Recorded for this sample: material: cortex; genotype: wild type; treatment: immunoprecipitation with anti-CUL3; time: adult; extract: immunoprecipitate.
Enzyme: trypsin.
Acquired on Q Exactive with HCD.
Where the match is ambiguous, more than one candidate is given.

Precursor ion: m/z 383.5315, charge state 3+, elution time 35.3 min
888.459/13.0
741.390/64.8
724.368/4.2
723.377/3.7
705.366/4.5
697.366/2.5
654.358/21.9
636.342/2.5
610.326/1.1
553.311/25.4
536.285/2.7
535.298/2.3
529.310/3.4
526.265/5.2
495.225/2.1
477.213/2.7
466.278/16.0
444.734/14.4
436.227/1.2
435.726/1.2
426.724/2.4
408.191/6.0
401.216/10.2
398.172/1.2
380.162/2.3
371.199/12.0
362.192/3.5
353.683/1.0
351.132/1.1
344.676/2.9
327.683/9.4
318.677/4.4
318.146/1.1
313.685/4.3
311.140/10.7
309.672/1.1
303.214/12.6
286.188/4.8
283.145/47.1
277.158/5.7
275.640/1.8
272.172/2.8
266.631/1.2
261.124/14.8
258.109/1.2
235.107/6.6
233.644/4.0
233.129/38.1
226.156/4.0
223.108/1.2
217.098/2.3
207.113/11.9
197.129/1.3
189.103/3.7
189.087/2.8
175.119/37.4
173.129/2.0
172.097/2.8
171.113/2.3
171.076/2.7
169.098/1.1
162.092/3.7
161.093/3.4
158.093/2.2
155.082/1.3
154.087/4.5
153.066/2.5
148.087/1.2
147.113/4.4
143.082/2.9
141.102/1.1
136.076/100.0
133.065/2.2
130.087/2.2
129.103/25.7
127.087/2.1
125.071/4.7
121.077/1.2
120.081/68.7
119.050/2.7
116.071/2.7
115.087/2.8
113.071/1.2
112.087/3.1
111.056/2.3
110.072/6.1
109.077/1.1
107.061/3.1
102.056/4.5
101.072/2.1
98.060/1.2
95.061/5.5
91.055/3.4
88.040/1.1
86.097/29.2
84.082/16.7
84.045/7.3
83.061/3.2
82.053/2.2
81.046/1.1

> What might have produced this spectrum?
{"PYFSTSYKR": 0.99}

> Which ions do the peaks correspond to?
175.119 → y(1) +R
303.214 → y(2) +K
466.278 → y(3) +Y
233.644 → y(3)²⁺
553.311 → y(4) +S
277.158 → y(4)²⁺
654.358 → y(5) +T
327.683 → y(5)²⁺
741.390 → y(6) +S
371.199 → y(6)²⁺
888.459 → y(7) +F
444.734 → y(7)²⁺
526.265 → y(8)²⁺ +Y
261.124 → b(2) +PY
408.191 → b(3) +F
495.225 → b(4) +S
158.093 → y(1)-NH3
286.188 → y(2)-NH3
535.298 → y(4)-H2O
536.285 → y(4)-NH3
636.342 → y(5)-H2O
318.677 → y(5)-H2O²⁺
723.377 → y(6)-H2O
724.368 → y(6)-NH3
362.192 → y(6)-H2O²⁺
435.726 → y(7)-H2O²⁺
477.213 → b(4)-H2O
233.129 → a(2)
161.093 → int ST-CO
171.076 → int ST-H2O
189.087 → int ST
207.113 → int FS-CO
217.098 → int FS-H2O
235.107 → int FS
283.145 → int YF-CO
311.140 → int YF
380.162 → int YFS-H2O
398.172 → int YFS
84.082 → imm(K-NH3)
112.087 → imm(R-NH3)
120.081 → imm(F)
136.076 → imm(Y)
436.227 → y(7)-H2O²⁺ iso1

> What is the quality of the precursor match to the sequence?
The calculated value is m/z 383.5293, and the resulting error is +5.6 ppm.

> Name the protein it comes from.
Neurofilament light polypeptide (Nefl, P08551, Mus musculus), residues 8 to 16.